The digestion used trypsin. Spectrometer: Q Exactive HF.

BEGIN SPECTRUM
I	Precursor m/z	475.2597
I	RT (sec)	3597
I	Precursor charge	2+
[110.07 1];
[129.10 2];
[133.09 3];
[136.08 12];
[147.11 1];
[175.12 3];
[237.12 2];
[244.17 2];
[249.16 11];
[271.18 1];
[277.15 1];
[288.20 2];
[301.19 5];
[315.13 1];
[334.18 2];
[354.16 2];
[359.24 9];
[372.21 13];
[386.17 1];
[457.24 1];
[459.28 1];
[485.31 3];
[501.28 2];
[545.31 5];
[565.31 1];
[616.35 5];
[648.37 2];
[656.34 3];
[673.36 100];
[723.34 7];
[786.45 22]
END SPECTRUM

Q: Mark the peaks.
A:
136.08,Y immonium
175.12,y1
249.16,a2
271.18,y2-NH3
277.15,b2
288.20,y2
315.13,internal GAAD
334.18,b3
359.24,y3
457.24,y4-NH3
545.31,y5
616.35,y6
656.34,y7-NH3
673.36,y7
786.45,y8

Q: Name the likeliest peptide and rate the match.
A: YLGAADALR, probability 99%